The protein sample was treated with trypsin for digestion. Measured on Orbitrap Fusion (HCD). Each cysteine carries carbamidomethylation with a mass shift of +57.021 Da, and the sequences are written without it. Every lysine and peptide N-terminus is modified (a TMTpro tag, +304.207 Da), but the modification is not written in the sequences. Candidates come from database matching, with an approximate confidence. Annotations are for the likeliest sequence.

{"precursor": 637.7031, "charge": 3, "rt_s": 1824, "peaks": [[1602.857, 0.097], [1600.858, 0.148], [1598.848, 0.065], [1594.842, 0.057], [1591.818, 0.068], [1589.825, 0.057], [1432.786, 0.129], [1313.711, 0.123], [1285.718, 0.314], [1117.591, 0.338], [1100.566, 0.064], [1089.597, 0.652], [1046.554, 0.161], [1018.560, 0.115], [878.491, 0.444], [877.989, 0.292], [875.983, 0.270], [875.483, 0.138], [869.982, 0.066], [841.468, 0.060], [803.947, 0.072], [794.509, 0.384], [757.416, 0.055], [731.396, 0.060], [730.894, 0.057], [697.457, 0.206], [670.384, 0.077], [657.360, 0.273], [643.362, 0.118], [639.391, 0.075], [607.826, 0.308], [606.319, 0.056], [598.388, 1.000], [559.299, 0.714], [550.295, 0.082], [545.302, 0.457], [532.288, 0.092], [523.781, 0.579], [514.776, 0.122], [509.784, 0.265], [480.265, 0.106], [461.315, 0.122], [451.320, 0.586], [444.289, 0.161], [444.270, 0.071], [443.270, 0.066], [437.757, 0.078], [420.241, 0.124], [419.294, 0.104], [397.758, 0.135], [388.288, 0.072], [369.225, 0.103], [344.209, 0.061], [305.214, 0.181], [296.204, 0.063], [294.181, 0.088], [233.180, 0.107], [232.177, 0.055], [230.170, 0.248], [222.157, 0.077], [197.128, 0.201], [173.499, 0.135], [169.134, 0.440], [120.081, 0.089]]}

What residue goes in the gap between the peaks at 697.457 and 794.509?
Difference 97.052, in line with proline (P) (residue mass 97.053).

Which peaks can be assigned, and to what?
120.08 imm F, 169.13 internal PV-CO, 197.13 internal PV, 305.21 whole tag, 344.21 b3++, 397.76 y4++, 451.32 y1, 461.32 b1, 480.27 b6++, 514.78 b7-H2O++, 523.78 b7++, 550.30 b8-H2O++, 559.30 b8++, 598.39 y2, 607.83 b9++, 657.36 b10++, 670.38 b3-NH3, 697.46 y3, 730.89 b11++, 731.40 b11++ 13C, 757.42 b4-NH3, 794.51 y4, 1018.56 a7, 1046.55 b7, 1089.60 a8, 1100.57 b8-NH3, 1117.59 b8, 1285.72 a10, 1313.71 b10, 1432.79 y11-H2O

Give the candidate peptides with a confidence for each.
1. RPESQGSAPVFK, probability 99%

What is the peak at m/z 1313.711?
Identity of m/z 1313.711: b10 - the first 10 residues (RPESQGSAPV), charge 1+.